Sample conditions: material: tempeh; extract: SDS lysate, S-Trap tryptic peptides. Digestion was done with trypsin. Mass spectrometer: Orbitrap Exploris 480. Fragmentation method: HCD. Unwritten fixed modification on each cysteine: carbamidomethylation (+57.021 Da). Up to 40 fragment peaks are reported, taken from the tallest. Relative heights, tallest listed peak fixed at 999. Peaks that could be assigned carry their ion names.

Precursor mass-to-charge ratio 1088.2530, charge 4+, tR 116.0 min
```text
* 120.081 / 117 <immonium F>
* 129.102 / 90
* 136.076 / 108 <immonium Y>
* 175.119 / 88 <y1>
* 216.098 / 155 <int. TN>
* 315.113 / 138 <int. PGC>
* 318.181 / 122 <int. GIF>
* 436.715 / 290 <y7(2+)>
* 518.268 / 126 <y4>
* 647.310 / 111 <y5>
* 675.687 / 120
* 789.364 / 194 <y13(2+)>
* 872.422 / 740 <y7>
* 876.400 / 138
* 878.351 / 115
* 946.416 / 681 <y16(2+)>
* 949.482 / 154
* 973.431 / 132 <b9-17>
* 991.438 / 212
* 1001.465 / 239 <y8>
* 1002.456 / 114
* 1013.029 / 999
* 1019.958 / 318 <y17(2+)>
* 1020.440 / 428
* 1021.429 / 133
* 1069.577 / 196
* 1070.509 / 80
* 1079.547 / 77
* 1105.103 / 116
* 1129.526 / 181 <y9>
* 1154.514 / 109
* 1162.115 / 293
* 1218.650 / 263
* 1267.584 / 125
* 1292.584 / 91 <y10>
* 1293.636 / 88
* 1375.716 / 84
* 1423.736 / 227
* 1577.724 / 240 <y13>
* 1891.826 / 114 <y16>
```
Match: SYTNGPQEIYIQQGNGIFGMIFPGCPSTYQEPQESQQR [highly likely, 90%]
Mods: only the fixed ones; Calculated monoisotopic mass: 4348.9794 Da; Matched intensity: 50%; Cleavages seen: 10 of 37; Precursor neutral mass: 4348.983 Da; Cleavage: one end was not made by the enzyme; Order not fixed by the main ion series: S1-I21, P23-C25, P26-T28, P32-Q33, S35-Q37